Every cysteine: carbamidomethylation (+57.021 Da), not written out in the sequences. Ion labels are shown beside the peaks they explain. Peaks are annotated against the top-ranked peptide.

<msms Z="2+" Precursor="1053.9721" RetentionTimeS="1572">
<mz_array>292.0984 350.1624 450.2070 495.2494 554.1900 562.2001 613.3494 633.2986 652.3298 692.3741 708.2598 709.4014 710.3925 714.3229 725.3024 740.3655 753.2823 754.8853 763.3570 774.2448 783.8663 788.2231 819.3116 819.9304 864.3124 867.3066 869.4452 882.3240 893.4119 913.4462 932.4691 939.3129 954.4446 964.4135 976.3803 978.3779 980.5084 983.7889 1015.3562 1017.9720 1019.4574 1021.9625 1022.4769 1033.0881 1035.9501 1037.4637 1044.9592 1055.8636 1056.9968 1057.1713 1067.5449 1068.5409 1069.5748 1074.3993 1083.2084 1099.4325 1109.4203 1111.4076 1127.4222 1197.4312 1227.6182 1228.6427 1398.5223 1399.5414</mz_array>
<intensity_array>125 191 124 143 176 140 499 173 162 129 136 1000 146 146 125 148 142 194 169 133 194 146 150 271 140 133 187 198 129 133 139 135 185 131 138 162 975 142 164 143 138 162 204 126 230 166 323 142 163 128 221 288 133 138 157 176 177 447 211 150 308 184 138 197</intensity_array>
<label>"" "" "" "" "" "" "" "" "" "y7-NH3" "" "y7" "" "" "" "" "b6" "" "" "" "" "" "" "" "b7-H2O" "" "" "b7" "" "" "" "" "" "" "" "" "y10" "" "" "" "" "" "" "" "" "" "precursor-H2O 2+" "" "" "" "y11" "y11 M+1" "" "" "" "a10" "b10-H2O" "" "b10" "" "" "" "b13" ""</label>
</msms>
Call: EAFEEM[Oxidation]EGTSPSSPPPSGVR
Confidence: good, 90%
Modified residues: oxidation on M6
Precursor mass error: +4.0 ppm
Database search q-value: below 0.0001
Protein: Tensin-1 (TNS1, Q9HBL0)
Species: Homo sapiens
Precursor neutral mass: 2105.930 Da
Residues the ladder does not order: E1-M6, G8-T9, P11-S13, P14-R20

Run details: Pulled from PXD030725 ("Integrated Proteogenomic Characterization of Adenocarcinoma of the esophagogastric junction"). The origin of the sample is Homo sapiens. Recorded for this sample: material: esophagogastric junction tissue. Protease: trypsin. Tandem mass spectra were obtained on autoflex.